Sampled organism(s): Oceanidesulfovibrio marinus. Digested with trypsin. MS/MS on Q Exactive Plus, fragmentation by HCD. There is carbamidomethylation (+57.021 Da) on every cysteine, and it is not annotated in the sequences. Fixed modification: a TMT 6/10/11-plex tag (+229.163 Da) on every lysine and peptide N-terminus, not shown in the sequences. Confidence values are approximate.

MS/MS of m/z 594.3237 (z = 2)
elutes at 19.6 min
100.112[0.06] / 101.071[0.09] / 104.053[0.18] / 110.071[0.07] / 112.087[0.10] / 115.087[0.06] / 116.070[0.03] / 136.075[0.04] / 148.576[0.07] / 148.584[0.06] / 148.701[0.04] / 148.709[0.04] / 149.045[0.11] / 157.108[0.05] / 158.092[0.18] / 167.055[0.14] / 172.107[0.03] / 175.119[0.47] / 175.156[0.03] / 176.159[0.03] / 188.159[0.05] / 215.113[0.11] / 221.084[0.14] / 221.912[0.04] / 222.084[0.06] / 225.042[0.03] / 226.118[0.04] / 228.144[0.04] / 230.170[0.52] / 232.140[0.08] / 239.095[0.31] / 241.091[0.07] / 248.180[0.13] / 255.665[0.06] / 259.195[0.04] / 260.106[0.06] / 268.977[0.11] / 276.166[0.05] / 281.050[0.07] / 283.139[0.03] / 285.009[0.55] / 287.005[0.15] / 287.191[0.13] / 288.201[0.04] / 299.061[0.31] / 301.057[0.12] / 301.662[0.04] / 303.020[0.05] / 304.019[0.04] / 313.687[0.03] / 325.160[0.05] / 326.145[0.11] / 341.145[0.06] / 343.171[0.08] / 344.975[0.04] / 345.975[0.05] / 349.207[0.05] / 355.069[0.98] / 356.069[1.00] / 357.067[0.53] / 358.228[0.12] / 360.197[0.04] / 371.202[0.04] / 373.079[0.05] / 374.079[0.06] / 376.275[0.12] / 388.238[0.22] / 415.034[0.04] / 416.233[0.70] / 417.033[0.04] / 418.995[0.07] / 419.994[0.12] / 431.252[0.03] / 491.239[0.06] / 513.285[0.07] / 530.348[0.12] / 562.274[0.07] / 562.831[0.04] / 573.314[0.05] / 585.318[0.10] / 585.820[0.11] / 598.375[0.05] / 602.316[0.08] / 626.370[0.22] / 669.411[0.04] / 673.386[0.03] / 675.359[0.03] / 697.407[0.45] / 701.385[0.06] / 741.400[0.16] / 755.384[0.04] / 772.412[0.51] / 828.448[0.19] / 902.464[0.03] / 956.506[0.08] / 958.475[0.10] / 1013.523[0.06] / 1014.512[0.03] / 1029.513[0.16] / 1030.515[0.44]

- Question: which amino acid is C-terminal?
  R = arginine.

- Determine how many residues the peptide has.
  9 residues.

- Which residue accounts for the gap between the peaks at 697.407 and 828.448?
  Peak-to-peak difference 131.041; matches methionine (M), residue mass 131.040.

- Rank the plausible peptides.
  GEPLAMQGR - secure, 99%

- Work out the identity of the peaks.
  imm Q: 101.071
imm M: 104.053
imm R-NH3: 112.087
y1-H2O: 157.108
y1-NH3: 158.092
y1: 175.119
y2-NH3: 215.113
cleaved tag: 230.170
y2: 232.140
a1: 259.195
b1: 287.191
y3-NH3: 343.171
y3: 360.197
a2: 388.238
b2: 416.233
y4: 491.239
b3: 513.285
y5: 562.274
prec-H2O++: 585.318
prec-H2O++ M+1: 585.820
a4: 598.375
b4: 626.370
a5: 669.411
y6: 675.359
b5: 697.407
y7-NH3: 755.384
y7: 772.412
b6: 828.448
b7: 956.506
b8: 1013.523

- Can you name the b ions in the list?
  b1, b2, b3, b4, b5, b6, b7 and b8.

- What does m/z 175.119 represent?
  m/z 175.119 = y1; the last residue (R), charge 1+.

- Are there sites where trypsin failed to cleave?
  No.